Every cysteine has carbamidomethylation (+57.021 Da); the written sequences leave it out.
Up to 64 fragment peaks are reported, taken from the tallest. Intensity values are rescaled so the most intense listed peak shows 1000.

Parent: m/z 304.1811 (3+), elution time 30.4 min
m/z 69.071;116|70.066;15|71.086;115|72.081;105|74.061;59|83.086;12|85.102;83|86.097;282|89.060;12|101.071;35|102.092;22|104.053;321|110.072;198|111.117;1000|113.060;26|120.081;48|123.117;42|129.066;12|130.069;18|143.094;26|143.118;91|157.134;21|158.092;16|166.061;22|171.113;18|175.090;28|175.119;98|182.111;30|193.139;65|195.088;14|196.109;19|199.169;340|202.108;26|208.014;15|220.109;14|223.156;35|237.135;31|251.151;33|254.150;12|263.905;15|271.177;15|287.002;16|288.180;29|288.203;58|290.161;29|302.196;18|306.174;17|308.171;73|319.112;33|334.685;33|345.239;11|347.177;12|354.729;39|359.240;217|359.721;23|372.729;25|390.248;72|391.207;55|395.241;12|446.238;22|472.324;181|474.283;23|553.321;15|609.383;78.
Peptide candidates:
* MAVHIALR: near certain
Modifications: none
Molecular formula: C40H71N13O9S
Intensity explained: 39%
Bonds covered: 7 of 7
Neutral mass: 909.521 Da
Stretches of unproven order: none
Fragment assignments:
imm. V: 72.081
imm. L/I: 86.097
imm. M: 104.053
imm. H: 110.072
y1-NH3: 158.092
a2: 175.090
y1: 175.119
b4^2: 220.109
y2-NH3: 271.177
y2: 288.203
int(AVH): 308.171
y6^2: 354.729
y3: 359.240
y7^2: 390.248
y4: 472.324
y5: 609.383

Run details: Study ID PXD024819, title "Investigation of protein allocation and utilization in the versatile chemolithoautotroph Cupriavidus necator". The origin of the sample is Cupriavidus necator H16. Conditions of this sample: strain: H16 (DSM 428); genome: GCA_000009285.2; material: whole cells; setting: chemostat steady state; medium: minimal medium, ammonium limitation (fructose carbon source); dilution rate: 0.25 per hour. Peptides were produced with trypsin as the protease. The spectra come from Q Exactive HF, and fragmentation was by HCD.